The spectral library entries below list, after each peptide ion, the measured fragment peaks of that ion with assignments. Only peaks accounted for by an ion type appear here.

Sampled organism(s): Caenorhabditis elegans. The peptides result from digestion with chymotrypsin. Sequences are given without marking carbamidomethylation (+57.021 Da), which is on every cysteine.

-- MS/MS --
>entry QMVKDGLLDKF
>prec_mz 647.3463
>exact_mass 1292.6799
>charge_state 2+
mz|norm. int.|label
1128.610|242|b10
1110.600|426|b10-H2O
1034.588|549|y9
1000.521|136|b9
982.503|800|b9-H2O
935.520|773|y8
867.476|438|b8-H2O
807.426|358|y7
754.392|439|b7-H2O
692.398|373|y6
674.388|138|y6-H2O
641.308|137|b6-H2O
585.272|634|b5-NH3
584.287|216|b5-H2O
414.236|345|internal KDGL
399.225|371|internal DGLL
359.175|329|b3
357.214|201|internal LDK
341.165|412|b3-H2O
294.182|1000|y2
286.140|560|internal DGL
277.155|265|y2-NH3
260.107|602|b2
242.096|693|b2-H2O
232.112|660|a2
166.086|194|y1
120.080|215|F immonium
Confidence: 0.99